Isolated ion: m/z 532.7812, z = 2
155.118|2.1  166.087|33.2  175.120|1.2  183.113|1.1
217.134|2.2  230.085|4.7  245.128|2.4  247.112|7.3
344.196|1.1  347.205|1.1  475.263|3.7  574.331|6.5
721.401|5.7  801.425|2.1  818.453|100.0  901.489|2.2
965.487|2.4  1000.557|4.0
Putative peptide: VM(ox)PFVQATR [99%]
PTMs: oxidation on M2 | Elemental formula: C47H77N13O13S | Precursor error: -0.6 ppm | Share of listed intensity explained: 76% | Bond coverage: 7 of 8 | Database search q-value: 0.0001 | Observed mass: 1063.548 Da | Order not shown by the fragments: A7-T8
Annotation: 175.120 = y(1), 347.205 = y(3), 475.263 = y(4), 574.331 = y(5), 721.401 = y(6), 818.453 = y(7), 965.487 = y(8), 247.112 = b(2), 801.425 = y(7)-NH3, 901.489 = y(8)-CH4SO, 183.113 = b(2)-CH4SO, 217.134 = PF-CO internal, 245.128 = PF internal, 344.196 = PFV internal

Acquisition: Species in the dataset: Spodoptera frugiperda and Trichoplusia ni. For digestion, trypsin was used. Peaks come from MaxQuant's processed lists, in which most multiply charged fragments are given as 1+.